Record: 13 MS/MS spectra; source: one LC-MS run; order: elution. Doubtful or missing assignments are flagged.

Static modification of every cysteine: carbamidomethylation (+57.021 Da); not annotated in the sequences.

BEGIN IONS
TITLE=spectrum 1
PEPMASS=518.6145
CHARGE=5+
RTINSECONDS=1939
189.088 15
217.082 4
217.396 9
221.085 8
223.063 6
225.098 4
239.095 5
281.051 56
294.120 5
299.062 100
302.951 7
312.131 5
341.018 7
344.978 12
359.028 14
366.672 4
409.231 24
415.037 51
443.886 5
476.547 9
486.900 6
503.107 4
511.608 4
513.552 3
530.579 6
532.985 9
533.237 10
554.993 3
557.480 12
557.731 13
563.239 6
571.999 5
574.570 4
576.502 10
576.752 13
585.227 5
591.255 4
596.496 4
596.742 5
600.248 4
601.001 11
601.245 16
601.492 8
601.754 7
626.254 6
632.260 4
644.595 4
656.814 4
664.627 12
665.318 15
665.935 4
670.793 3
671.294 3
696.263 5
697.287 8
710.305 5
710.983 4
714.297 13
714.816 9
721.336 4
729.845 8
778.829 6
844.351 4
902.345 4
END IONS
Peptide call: STSSHGTDEMESSSYRDRS[Phospho]PHR
Estimated confidence: toss-up
Next best: STSSHGTDEMESS[Phospho]SYRDRSPHR (long shot); STSSHGTDEMESSS[Phospho]YRDRSPHR (long shot)
Peaks accounted for, taking the likeliest candidate:
189.088 b2
366.672 y5++
409.231 y3
476.547 y11+++
563.239 y13+++
644.595 y15+++
665.318 y11-H3PO4++
670.793 y10++
671.294 y10++ M+1
697.287 y17+++
729.845 y12-H3PO4++
778.829 y12++
844.351 y13++
902.345 b9

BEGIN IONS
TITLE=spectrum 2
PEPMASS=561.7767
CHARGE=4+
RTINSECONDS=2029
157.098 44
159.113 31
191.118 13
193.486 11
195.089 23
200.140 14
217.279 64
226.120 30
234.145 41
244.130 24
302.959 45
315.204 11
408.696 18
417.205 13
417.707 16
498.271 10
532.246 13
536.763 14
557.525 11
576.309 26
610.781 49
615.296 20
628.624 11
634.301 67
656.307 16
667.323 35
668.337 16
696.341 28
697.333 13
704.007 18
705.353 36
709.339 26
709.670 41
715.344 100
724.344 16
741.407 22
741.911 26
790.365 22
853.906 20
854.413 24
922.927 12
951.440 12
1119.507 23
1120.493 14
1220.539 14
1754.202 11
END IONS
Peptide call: VGSVGHKMNLTGNDQEGRESK via the M+1 peak
Estimated confidence: near certain
Mods: none; Protein's organism: Homo sapiens; Residues the ladder does not order: K7-M8, G12-D14, G17-E19, S20-K21
Peaks accounted for:
157.098 b2
195.089 internal GH
226.120 b3-H2O
234.145 y2
244.130 b3
408.696 y7-NH3++
417.205 y7++
417.707 y7++ M+1
536.763 y20++++
576.309 y5
610.781 y11++
615.296 y16+++
634.301 y17+++
667.323 y12++
696.341 y19+++
697.333 b14-NH3++
705.353 y6
715.344 y20+++
724.344 y13++
853.906 y15++
854.413 y15++ M+1
1119.507 y10
1220.539 y11

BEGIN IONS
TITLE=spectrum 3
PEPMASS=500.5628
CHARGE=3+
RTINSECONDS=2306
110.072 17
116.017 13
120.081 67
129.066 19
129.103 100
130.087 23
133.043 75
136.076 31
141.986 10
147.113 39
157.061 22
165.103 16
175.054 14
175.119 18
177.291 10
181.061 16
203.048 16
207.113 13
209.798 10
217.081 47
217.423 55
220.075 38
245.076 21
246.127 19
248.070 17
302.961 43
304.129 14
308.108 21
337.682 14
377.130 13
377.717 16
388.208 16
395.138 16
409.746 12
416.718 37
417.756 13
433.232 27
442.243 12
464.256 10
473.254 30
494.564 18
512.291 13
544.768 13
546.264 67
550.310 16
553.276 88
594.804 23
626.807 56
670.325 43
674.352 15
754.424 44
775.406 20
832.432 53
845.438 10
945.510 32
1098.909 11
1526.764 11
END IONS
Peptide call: CSFCLGTKEQNR
Estimated confidence: near certain
Mods: only the fixed ones; Protein's organism: Homo sapiens; Residues the ladder does not order: E9-N11
Peaks accounted for:
120.081 Imm-F
133.043 a1
175.119 y1
220.075 a2
248.070 b2
308.108 internal FC
337.682 y5++
377.130 b3-H2O
388.208 y6++
395.138 b3
416.718 y7++
464.256 y8-H2O++
473.254 y8++
494.564 parent-H2O+++
544.768 y9-NH3++
546.264 y4
553.276 y9++
626.807 y10++
670.325 y11++
674.352 y5
775.406 y6
832.432 y7
945.510 y8

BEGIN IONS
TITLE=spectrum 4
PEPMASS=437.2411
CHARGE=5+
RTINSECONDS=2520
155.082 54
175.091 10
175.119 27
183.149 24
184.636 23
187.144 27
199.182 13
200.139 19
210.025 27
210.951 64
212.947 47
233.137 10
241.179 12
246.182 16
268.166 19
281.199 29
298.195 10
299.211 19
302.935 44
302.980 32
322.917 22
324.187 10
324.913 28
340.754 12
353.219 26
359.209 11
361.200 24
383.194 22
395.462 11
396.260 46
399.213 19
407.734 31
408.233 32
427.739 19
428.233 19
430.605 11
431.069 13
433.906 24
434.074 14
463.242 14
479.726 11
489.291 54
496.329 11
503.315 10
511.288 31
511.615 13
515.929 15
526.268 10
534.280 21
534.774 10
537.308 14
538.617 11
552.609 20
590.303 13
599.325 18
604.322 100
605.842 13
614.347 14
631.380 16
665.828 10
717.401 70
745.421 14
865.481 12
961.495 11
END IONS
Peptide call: AKVPLQTLHMTSENQEKVK via the M+1 peak
Estimated confidence: very likely
Mods: none; Protein's organism: Homo sapiens; Residues the ladder does not order: A1-K2, L5-L8, H9-T11, S12-E13, E16-K17, V18-K19
Peaks accounted for:
200.139 b2
246.182 y2
281.199 b3-H2O
299.211 b3
396.260 b4
503.315 y4
614.347 y5-NH3
631.380 y5
665.828 y11++
745.421 y6
961.495 y8

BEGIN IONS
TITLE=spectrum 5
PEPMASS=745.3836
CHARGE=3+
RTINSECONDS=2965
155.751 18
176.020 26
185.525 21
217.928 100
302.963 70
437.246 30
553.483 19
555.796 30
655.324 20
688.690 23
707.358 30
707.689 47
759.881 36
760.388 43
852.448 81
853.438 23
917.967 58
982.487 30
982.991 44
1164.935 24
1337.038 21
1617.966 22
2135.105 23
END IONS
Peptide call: LGVEMGKVQVYQEPNRETR via the M+1 peak
Estimated confidence: toss-up
Peaks accounted for:
655.324 y16+++
707.358 y18+++
707.689 y18+++ M+1
759.881 y12++
760.388 y12++ M+1
852.448 y14++
917.967 y15++
982.487 y16++
982.991 y16++ M+1

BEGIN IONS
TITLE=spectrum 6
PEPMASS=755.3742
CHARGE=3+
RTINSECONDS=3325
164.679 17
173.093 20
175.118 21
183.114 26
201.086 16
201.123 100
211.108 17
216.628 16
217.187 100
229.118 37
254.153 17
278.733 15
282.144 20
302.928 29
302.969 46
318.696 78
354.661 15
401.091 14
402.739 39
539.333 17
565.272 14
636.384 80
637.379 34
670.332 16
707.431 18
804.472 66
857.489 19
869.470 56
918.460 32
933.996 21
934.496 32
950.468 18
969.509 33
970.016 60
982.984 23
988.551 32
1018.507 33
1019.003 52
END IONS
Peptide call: EVAEGGLPRAES[Phospho]PSPAPPPGLR
Estimated confidence: likely
Peaks accounted for:
173.093 internal AE-CO
175.118 y1
201.086 internal AE
201.123 a2
211.108 b2-H2O
229.118 b2
282.144 b3-H2O
318.696 y6++
402.739 y8++
539.333 y5
636.384 y6
707.431 y7
804.472 y8
869.470 y18-H3PO4++
918.460 y18++
933.996 y19-H3PO4++
934.496 y19-H3PO4++ M+1
969.509 y20-H3PO4++
970.016 y20-H3PO4++ M+1
982.984 y19++
988.551 y10
1018.507 y20++
1019.003 y20++ M+1

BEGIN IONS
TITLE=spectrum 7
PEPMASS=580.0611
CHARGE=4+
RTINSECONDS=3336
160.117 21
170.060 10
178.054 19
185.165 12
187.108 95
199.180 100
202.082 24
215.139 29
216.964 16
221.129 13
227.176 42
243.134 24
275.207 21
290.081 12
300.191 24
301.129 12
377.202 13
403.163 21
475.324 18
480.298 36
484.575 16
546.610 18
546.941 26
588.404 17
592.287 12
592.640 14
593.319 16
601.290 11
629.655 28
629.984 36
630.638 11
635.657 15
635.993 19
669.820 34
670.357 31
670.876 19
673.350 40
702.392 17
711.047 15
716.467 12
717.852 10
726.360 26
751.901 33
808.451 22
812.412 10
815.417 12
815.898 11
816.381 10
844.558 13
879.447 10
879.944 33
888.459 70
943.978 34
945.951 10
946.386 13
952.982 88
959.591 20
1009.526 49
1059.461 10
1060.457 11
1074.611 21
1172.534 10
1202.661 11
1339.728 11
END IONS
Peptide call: SVILECLYHQN[Deamidated]DKQISIKK
Estimated confidence: very likely
Mods: deamidation on N11; Protein's organism: Homo sapiens; Residues the ladder does not order: S1-V2, S16-I17
Peaks accounted for:
187.108 b2
199.180 internal IL-CO
215.139 internal LE-CO
227.176 internal IL
243.134 internal LE
275.207 y2
290.081 internal EC
300.191 b3
301.129 internal YH
403.163 internal LEC
475.324 y4
480.298 y8++
588.404 y5
592.640 y14+++
593.319 y10-NH3++
635.657 y15+++
635.993 y15+++ M+1
673.350 y16+++
711.047 y17+++
716.467 y6
751.901 y12++
808.451 y13++
844.558 y7
879.447 y14-H2O++
879.944 y14-NH3++
888.459 y14++
943.978 y15-H2O++
952.982 y15++
959.591 y8
1009.526 y16++
1074.611 y9
1202.661 y10
1339.728 y11

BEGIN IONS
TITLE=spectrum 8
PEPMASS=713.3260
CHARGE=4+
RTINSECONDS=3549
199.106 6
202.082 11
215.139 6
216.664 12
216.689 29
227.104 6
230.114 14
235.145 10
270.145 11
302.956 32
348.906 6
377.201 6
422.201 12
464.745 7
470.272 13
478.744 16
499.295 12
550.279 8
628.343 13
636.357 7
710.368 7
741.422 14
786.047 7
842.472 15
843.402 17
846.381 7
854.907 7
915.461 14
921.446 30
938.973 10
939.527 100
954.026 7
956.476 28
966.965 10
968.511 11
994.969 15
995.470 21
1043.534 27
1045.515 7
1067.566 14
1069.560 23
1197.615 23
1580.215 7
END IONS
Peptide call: IRAEEEDLAAVPFLASDN[Deamidated]EEEEDEK via the M+1 peak
Estimated confidence: toss-up
Next best: IRAEEEDLAAVPFLASDNEEEEDEK via the M+2 peak (long shot)
Peaks accounted for, taking the likeliest candidate:
422.201 b7++
470.272 b4
478.744 b8++
843.402 b7
956.476 b8
994.969 y18-H2O++
995.470 y18-NH3++
1197.615 b11

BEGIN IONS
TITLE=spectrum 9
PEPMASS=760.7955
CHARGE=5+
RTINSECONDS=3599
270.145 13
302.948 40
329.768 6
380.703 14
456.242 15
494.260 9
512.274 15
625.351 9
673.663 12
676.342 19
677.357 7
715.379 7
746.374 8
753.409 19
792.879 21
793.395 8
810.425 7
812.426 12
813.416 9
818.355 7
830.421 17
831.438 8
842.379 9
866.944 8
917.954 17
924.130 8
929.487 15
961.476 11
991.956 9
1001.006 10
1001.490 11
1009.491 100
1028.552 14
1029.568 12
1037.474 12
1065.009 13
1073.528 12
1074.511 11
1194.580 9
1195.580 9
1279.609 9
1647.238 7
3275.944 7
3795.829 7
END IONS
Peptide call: SSVKTPETVVPTALELQPSTSTDRPVTSEPTSQATR via the M+2 peak
Estimated confidence: very likely
Mods: none; Protein's organism: Homo sapiens; Residues the ladder does not order: S1-T8, P11-L14, E15-L16, P18-T20, S21-D23, R24-E29, P30-R36
Peaks accounted for:
270.145 internal PTA
380.703 y7++
456.242 b9-H2O++
512.274 internal PTALE
625.351 internal PTALEL
715.379 y13++
812.426 b8-H2O
830.421 b8
866.944 y16++
924.130 y26+++
929.487 b9
1009.491 y19++
1028.552 b10
1065.009 y20-NH3++
1073.528 y20++
1194.580 y22++

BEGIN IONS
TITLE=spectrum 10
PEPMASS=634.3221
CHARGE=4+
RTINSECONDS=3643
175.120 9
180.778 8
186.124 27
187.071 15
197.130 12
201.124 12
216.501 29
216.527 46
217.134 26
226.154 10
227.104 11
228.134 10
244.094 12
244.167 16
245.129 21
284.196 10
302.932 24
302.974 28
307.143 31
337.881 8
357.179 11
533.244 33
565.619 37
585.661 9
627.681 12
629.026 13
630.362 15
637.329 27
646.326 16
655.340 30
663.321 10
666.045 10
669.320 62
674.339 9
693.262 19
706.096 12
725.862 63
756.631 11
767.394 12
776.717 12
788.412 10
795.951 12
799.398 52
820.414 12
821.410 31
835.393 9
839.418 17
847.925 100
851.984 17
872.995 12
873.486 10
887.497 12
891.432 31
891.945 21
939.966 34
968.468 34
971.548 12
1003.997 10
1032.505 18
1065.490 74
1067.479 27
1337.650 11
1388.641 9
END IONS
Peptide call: IGLGEGAGPSPFLSGKPFKCPECK via the M+1 peak
Estimated confidence: near certain
Mods: only the fixed ones; Protein's organism: Homo sapiens; Residues the ladder does not order: I1-L3, G4-E5, S14-K16, P17-K19, P21-E22, C23-K24
Peaks accounted for:
186.124 internal GK
187.071 internal GE
201.124 internal LS
217.134 internal PF-CO
226.154 internal KP
227.104 internal PE
228.134 internal GLG
244.094 internal GEG
245.129 internal PF
284.196 b3
307.143 y2
357.179 internal GLGE
533.244 y4
565.619 y14+++
630.362 internal PFLSGK
637.329 b8-H2O
655.340 b8
669.320 y11++
693.262 y5
725.862 y12++
799.398 y13++
821.410 b10-H2O
839.418 b10
847.925 y14++
891.432 y15++
939.966 y16++
968.468 y17++
1003.997 y18++
1032.505 y19++
1065.490 y8
1337.650 y11

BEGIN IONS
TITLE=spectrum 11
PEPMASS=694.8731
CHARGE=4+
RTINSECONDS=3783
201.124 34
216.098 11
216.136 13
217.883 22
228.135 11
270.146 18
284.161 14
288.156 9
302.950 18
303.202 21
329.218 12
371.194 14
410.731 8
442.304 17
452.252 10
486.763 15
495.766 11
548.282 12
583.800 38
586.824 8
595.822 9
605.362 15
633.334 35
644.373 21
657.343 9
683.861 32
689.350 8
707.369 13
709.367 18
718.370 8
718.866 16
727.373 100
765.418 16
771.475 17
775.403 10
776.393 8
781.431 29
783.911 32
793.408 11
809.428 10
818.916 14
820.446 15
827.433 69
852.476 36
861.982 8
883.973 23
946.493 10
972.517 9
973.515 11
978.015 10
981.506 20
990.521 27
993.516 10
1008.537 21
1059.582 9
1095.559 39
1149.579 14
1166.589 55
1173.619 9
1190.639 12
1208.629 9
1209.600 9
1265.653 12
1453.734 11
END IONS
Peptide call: LSKIYSQSTLSLSTVANEAHNNLGVK via the M+2 peak
Estimated confidence: near certain
Mods: none; Protein's organism: Homo sapiens; Residues the ladder does not order: L1-S2, S6-Q7, S8-T9, N21-L23, G24-K26
Peaks accounted for:
201.124 b2
216.098 internal SQ
216.136 internal SK
228.135 internal NL
270.146 internal SLS-H2O
288.156 internal SLS
303.202 y3
329.218 b3
410.731 b7++
442.304 b4
495.766 b9-H2O++
548.282 y10++
583.800 y11++
595.822 b11-H2O++
605.362 b5
633.334 y12++
644.373 y6
683.861 y13++
718.370 y14-H2O++
718.866 y14-NH3++
727.373 y14++
775.403 y15-NH3++
781.431 y7
783.911 y15++
818.916 y16-NH3++
820.446 b7
827.433 y16++
852.476 y8
883.973 y17++
978.015 y19++
981.506 y9
990.521 b9-H2O
1008.537 b9
1095.559 y10
1149.579 y11-NH3
1166.589 y11
1190.639 b11-H2O
1265.653 y12
1453.734 y14

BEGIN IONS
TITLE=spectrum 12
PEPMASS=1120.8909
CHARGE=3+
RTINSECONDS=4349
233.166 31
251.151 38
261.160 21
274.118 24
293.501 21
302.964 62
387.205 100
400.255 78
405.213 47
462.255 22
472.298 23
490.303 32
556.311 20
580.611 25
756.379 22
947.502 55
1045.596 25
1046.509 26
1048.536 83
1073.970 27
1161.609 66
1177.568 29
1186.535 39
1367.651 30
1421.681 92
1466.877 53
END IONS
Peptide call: IFGSIPMQACQQKDVFANYLTSNFQAPGVK via the M+1 peak
Estimated confidence: toss-up
Peaks accounted for:
233.166 a2
261.160 b2
387.205 b4-H2O
400.255 y4
405.213 b4
947.502 y9
1048.536 y10
1161.609 y11
1421.681 y25++

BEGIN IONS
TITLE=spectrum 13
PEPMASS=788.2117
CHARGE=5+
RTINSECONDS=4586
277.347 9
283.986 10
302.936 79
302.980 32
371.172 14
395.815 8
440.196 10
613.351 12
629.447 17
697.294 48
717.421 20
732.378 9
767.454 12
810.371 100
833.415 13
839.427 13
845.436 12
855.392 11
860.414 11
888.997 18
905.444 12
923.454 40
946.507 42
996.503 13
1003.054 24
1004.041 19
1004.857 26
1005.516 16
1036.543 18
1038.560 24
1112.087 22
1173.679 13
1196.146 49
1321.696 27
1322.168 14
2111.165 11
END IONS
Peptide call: SHNTDAALLPCISYPAFALDDEVLFSQTLDKVVRK via the M+3 peak
Estimated confidence: very likely
Mods: only the fixed ones; Protein's organism: Homo sapiens; Residues the ladder does not order: S1-T4, D5-A7, P10-Y14, P15-A16, D21-V23, L24-F25, S26-D30, K31-K35
Peaks accounted for:
371.172 internal LPC
440.196 b4
629.447 y5
697.294 b7
717.421 y12++
810.371 b8
888.997 y15++
905.444 b9-H2O
923.454 b9
946.507 y16++
1003.054 y17++
1038.560 y18++
1112.087 y19++
1173.679 y10
1196.146 y21++

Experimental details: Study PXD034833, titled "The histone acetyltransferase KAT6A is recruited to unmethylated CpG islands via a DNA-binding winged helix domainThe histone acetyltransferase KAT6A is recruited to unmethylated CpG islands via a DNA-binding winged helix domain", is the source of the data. The analysed material came from Homo sapiens. Affinity purification–mass spectrometry to identify interaction partners of the histone acetyltransferase KAT6A. FLAG-HA-tagged wild-type KAT6A, a winged helix WH1 KQ-AA DNA-binding mutant and a FLAG-HA-GFP control were stably expressed in HEK293 cells and immunoprecipitated, in biological triplicates. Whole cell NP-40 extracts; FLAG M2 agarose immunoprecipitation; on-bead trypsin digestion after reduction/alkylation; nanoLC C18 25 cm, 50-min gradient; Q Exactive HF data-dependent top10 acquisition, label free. Recorded for this sample: strain: HEK293; material: cells; extract: FLAG immunoprecipitation. The sample was digested using trypsin. Instrument: Q Exactive HF; fragmentation: HCD.